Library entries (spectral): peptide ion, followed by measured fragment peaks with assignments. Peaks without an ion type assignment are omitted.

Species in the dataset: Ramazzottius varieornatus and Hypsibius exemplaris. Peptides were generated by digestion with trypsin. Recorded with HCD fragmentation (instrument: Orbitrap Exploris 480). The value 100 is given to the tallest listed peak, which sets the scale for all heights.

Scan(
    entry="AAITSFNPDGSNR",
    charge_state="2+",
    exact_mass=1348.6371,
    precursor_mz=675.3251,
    msms=[
    (175.119, 16, "y1"),
    (187.144, 32, "internal IT-CO"),
    (215.139, 35, "internal IT"),
    (256.167, 19, "b3"),
    (433.214, 53, "y4"),
    (645.299, 100, "y6"),
    (759.341, 60, "y7"),
    (906.404, 63, "y8"),
    (993.440, 72, "y9"),
    (1094.489, 74, "y10")
]
)
ID confidence: 99%

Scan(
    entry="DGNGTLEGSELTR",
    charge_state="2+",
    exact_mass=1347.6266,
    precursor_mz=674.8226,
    msms=[
    (145.061, 5, "a2"),
    (159.075, 3, "internal GT"),
    (172.072, 9, "internal GN"),
    (173.056, 8, "b2"),
    (175.120, 8, "y1"),
    (215.138, 4, "internal TL"),
    (269.089, 6, "b3-H2O"),
    (276.169, 6, "y2"),
    (287.100, 8, "b3"),
    (326.110, 4, "b4-H2O"),
    (327.098, 3, "b4-NH3"),
    (344.119, 9, "b4"),
    (389.250, 9, "y3"),
    (427.154, 13, "b5-H2O"),
    (428.142, 14, "b5-NH3"),
    (445.170, 4, "b5"),
    (518.293, 7, "y4"),
    (522.769, 3, "y10-H2O 2+"),
    (540.244, 8, "b6-H2O"),
    (541.231, 3, "b6-NH3"),
    (605.327, 14, "y5"),
    (662.348, 96, "y6"),
    (665.816, 6, "parent-H2O 2+"),
    (773.380, 9, "y7-H2O"),
    (791.390, 100, "y7"),
    (886.466, 3, "y8-H2O"),
    (904.473, 88, "y8"),
    (987.512, 4, "y9-H2O"),
    (1005.522, 29, "y9"),
    (1044.528, 4, "y10-H2O"),
    (1062.545, 35, "y10"),
    (1159.551, 3, "y11-NH3")
]
)
ID confidence: 99%

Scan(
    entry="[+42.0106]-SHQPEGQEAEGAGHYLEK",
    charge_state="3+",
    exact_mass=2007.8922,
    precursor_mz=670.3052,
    msms=[
    (173.092, 7, "internal EA-CO"),
    (186.088, 17, "internal GQ"),
    (201.087, 12, "internal EA"),
    (227.102, 8, "internal PE"),
    (249.099, 22, "b2-H2O"),
    (258.109, 9, "internal QE"),
    (258.145, 11, "y2-H2O"),
    (266.124, 17, "internal HQ"),
    (267.108, 44, "b2"),
    (276.156, 8, "y2"),
    (311.135, 7, "b5 2+"),
    (315.130, 7, "internal EGQ"),
    (339.647, 7, "b6 2+"),
    (367.172, 9, "a3"),
    (373.696, 6, "y6 2+"),
    (377.159, 8, "b3-H2O"),
    (389.240, 9, "y3"),
    (395.168, 100, "b3"),
    (403.677, 8, "b7 2+"),
    (412.182, 7, "internal QPEG"),
    (437.725, 21, "y8 2+"),
    (468.196, 21, "b8 2+"),
    (492.223, 6, "b4"),
    (493.241, 10, "y9-H2O 2+"),
    (502.245, 8, "y9 2+"),
    (537.765, 6, "y10 2+"),
    (541.225, 9, "internal PEGQE"),
    (552.302, 19, "y4"),
    (621.262, 42, "b5"),
    (678.287, 19, "b6"),
    (689.364, 7, "y5"),
    (694.824, 5, "y13 2+"),
    (746.382, 30, "y6"),
    (798.869, 7, "y15-H2O 2+"),
    (799.373, 10, "y15-H2O 2+ isotope"),
    (806.345, 47, "b7"),
    (807.875, 41, "y15 2+"),
    (817.417, 15, "y7"),
    (862.902, 7, "y16-H2O 2+"),
    (863.392, 8, "y16-NH3 2+"),
    (874.442, 77, "y8"),
    (935.387, 35, "b8"),
    (985.474, 14, "y9-H2O"),
    (1003.484, 45, "y9"),
    (1006.425, 17, "b9"),
    (1074.523, 34, "y10"),
    (1203.565, 14, "y11"),
    (1388.636, 6, "y13")
]
)
ID confidence: 99%